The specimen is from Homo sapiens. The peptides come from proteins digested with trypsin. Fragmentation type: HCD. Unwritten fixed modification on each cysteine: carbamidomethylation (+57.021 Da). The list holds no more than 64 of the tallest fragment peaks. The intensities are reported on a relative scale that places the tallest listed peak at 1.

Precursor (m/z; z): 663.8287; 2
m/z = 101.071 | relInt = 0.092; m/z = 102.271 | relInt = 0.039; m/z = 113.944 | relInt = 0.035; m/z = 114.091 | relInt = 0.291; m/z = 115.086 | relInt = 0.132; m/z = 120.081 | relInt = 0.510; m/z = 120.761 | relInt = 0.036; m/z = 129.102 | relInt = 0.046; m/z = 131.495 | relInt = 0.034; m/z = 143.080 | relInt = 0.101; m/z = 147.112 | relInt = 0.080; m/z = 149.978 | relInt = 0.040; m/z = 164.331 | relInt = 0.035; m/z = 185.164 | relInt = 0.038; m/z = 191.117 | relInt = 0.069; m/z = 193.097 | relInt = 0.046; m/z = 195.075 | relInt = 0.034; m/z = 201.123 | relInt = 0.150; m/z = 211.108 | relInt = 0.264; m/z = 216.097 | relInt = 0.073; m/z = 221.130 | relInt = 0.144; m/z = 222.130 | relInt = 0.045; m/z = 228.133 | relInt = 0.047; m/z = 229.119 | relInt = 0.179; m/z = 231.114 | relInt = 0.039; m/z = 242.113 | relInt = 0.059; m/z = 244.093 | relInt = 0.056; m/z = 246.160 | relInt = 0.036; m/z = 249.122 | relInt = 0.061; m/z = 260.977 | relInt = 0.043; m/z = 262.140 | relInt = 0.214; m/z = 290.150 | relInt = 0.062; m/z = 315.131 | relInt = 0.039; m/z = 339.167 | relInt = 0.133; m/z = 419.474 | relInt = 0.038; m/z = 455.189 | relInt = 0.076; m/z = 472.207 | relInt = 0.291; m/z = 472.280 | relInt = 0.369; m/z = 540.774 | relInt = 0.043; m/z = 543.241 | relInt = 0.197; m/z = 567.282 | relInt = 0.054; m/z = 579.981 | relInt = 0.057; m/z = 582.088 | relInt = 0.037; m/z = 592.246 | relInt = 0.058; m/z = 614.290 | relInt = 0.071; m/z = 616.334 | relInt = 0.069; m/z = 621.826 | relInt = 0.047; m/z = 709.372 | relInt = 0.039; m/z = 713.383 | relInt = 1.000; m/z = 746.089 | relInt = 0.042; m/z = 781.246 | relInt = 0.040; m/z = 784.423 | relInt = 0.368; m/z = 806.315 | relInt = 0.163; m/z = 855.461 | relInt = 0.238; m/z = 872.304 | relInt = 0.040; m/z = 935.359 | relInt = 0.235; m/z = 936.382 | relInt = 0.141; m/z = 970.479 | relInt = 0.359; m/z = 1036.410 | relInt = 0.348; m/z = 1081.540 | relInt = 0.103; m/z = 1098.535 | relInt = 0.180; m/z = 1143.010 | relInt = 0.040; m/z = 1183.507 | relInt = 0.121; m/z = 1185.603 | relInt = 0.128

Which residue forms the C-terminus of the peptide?
Lysine, i.e. K.

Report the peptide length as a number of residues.
A total of 13 residues.

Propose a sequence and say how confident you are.
[Acetyl]-VSQDAAPGSPLDK
Confidence in the match: very high

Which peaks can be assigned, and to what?
147.112 -> y1, 262.140 -> y2, 472.280 -> y4, 616.334 -> y6, 713.383 -> y7, 784.423 -> y8, 855.461 -> y9, 970.479 -> y10, 1098.535 -> y11, 229.119 -> b2, 472.207 -> b4, 543.241 -> b5, 614.290 -> b6, 129.102 -> y1-H2O, 540.774 -> y11-H2O^2, 211.108 -> b2-H2O, 339.167 -> b3-H2O, 114.091 -> a1, 201.123 -> a2, 115.086 -> int AA-CO, 143.080 -> int AA, 216.097 -> int SQ, 242.113 -> int PGS, 244.093 -> int QD, 315.131 -> int QDA, 567.282 -> int PGSPLD, 101.071 -> immonium Q

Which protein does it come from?
Hydroxymethylglutaryl-CoA synthase, mitochondrial (HMGCS2, P54868), residues 425 to 437.